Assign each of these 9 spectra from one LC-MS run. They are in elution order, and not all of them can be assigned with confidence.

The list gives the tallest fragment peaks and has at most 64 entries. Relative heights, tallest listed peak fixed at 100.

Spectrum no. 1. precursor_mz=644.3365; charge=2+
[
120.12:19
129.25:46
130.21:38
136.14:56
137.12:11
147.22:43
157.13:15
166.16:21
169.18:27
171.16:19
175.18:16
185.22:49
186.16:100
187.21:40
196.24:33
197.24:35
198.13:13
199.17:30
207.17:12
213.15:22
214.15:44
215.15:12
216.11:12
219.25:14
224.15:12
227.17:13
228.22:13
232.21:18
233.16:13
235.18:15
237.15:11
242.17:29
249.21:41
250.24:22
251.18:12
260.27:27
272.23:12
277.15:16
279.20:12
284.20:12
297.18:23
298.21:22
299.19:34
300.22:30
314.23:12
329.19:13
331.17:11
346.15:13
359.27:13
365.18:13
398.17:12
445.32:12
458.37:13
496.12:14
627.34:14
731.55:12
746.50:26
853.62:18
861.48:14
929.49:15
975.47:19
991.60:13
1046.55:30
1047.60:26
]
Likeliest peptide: QIANDSLTNVGR
ID confidence: fairly high
Close rivals: -
Theoretical neutral mass: 1286.6579 Da | Share of listed intensity explained: 20% | Protein match: Delta-1-pyrroline-5-carboxylate synthase (LOC412948, A0A7M7MWC8)
Peaks accounted for: 175.18 -> y1 | 232.21 -> y2 | 331.17 -> y3 | 445.32 -> y4 | 746.50 -> y7 | 861.48 -> y8 | 975.47 -> y9 | 1046.55 -> y10 | 242.17 -> b2 | 157.13 -> y1-H2O | 314.23 -> y3-NH3 | 224.15 -> b2-H2O | 214.15 -> a2 | 1047.60 -> y10 13C

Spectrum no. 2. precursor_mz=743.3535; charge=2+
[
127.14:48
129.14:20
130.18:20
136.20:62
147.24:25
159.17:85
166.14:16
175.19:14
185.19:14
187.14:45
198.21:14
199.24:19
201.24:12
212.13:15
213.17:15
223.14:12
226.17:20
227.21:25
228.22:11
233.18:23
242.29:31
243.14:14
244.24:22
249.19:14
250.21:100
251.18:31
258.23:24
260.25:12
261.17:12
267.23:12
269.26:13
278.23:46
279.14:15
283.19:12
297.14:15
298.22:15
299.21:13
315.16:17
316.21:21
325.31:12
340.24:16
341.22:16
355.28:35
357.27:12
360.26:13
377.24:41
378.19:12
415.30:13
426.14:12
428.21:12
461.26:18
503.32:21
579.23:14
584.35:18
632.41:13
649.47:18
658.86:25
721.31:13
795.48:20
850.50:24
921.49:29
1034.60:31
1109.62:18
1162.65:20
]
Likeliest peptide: NYVWQYENEIK
ID confidence: fairly high
Close rivals: -
Theoretical neutral mass: 1484.6936 Da | Share of listed intensity explained: 36% | Protein match: Small ribosomal subunit protein mS39 (LOC113218580, A0A7M7MU64)
Peaks accounted for: 147.24 -> y1 | 260.25 -> y2 | 503.32 -> y4 | 632.41 -> y5 | 795.48 -> y6 | 1109.62 -> y8 | 278.23 -> b2 | 377.24 -> b3 | 129.14 -> y1-H2O | 242.29 -> y2-H2O | 360.26 -> b3-NH3 | 250.21 -> a2 | 136.20 -> Y immonium | 159.17 -> W immonium | 378.19 -> b3 13C

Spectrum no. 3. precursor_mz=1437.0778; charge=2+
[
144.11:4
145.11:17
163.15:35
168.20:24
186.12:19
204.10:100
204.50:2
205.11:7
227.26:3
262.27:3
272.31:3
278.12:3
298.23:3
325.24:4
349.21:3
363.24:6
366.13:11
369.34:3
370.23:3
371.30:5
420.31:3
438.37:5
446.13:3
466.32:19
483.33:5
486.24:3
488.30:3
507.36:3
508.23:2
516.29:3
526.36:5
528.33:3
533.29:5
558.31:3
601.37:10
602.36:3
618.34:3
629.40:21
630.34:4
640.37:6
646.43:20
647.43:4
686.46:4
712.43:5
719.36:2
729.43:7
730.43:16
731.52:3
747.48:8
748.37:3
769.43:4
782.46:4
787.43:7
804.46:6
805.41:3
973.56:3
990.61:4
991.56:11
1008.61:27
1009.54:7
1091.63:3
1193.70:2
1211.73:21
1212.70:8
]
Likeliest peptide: no confident match

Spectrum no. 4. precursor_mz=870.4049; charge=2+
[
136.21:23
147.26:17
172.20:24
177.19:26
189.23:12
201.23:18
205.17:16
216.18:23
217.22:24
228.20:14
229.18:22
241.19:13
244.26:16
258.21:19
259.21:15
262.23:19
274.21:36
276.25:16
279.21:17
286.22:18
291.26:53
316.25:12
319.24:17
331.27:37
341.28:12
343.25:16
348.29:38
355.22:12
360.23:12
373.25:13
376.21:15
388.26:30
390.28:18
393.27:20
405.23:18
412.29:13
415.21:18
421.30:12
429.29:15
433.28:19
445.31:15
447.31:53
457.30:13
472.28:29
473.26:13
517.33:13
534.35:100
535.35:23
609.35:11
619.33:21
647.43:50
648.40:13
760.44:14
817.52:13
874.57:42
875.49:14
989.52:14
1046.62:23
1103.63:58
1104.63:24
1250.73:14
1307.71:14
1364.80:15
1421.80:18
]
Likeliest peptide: none found

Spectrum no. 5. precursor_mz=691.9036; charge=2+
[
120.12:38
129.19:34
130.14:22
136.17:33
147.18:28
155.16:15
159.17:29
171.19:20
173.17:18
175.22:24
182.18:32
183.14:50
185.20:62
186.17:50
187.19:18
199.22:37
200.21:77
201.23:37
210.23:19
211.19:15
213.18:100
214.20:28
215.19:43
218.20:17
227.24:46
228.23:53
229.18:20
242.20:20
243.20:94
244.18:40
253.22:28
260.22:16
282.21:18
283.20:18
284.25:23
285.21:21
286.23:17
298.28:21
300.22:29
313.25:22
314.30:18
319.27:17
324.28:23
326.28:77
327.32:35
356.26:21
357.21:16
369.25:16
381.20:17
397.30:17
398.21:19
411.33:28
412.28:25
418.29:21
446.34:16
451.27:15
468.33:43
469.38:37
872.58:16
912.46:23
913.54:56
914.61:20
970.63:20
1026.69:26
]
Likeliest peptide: QVLGLNVQLAEAK
ID confidence: fairly high
Close rivals: -
Theoretical neutral mass: 1381.7929 Da | Share of listed intensity explained: 18% | Protein match: Myosin heavy chain, non-muscle isoform X1 (412092, A0A7M7GY82)
Peaks accounted for: 147.18 -> y1 | 218.20 -> y2 | 418.29 -> y4 | 872.58 -> y8 | 228.23 -> b2 | 398.21 -> b4 | 129.19 -> y1-H2O | 210.23 -> b2-H2O | 324.28 -> b3-NH3 | 381.20 -> b4-NH3 | 313.25 -> a3 | 200.21 -> a2 or y2-H2O

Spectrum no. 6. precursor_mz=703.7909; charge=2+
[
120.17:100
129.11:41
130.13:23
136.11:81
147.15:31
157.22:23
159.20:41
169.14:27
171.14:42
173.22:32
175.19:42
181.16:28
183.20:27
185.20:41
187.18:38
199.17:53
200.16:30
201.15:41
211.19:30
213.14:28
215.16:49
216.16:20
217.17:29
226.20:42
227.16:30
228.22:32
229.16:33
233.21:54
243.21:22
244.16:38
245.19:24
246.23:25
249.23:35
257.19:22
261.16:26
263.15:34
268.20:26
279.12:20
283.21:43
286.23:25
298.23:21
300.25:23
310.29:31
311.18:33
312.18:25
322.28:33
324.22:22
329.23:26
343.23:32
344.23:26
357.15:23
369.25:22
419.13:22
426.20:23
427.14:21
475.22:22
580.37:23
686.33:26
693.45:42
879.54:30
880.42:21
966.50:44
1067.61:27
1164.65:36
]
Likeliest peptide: no peptide assigned

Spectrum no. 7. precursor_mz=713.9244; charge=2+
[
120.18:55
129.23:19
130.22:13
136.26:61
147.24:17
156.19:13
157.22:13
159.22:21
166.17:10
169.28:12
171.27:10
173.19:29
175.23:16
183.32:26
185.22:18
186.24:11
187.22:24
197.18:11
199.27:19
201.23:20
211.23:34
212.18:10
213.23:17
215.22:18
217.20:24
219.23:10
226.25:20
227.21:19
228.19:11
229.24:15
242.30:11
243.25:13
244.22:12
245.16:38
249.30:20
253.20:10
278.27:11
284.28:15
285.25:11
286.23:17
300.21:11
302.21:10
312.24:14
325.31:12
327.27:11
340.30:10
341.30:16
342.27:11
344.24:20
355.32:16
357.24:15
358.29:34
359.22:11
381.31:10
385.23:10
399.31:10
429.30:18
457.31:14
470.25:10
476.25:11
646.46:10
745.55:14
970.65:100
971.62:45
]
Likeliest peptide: LPFVPQVGLTTVR
ID confidence: fairly high
Close rivals: -
Theoretical neutral mass: 1425.8344 Da | Share of listed intensity explained: 34% | Protein match: RNA helicase aquarius (413548, A0A7M7R6Q9)
Peaks accounted for: 175.23 -> y1 | 476.25 -> y4 | 646.46 -> y6 | 745.55 -> y7 | 970.65 -> y9 | 211.23 -> b2 | 358.29 -> b3 | 457.31 -> b4 | 357.24 -> y3-H2O | 340.30 -> b3-H2O | 183.32 -> a2 | 429.30 -> a4 | 120.18 -> F immonium | 359.22 -> b3 13C | 971.62 -> y9 13C

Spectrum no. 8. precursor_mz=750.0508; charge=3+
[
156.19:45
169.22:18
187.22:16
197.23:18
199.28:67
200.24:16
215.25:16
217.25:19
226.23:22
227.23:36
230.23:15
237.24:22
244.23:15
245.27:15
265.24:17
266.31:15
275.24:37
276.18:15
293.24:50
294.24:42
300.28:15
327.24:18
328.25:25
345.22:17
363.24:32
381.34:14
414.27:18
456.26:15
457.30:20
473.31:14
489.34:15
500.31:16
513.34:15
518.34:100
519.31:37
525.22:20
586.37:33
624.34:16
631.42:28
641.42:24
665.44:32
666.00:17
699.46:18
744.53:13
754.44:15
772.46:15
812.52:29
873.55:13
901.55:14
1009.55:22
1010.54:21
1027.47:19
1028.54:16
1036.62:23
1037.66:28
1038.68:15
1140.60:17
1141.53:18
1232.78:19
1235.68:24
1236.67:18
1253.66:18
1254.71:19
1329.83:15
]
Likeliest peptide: no peptide assigned

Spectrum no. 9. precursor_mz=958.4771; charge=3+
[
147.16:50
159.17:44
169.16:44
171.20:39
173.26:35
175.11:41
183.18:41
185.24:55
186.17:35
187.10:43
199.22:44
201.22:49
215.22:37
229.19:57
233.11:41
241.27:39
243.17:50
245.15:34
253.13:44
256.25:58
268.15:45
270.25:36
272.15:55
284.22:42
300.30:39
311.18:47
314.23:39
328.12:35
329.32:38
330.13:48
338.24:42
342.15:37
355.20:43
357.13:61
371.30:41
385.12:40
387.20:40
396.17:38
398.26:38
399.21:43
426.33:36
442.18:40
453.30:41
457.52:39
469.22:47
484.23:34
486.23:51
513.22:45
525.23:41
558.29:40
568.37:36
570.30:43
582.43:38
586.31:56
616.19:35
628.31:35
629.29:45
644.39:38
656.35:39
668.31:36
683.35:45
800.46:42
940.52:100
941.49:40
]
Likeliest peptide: no confident match

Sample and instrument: In terms of species, the sample is from Apis mellifera. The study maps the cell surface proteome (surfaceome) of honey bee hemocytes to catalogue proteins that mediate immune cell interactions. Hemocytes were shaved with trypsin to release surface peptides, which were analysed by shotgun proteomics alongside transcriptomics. Digestion: trypsin. Data were collected with HCD fragmentation on Orbitrap Exploris 240. Low-resolution MS/MS; allow 0.5 m/z on fragment masses.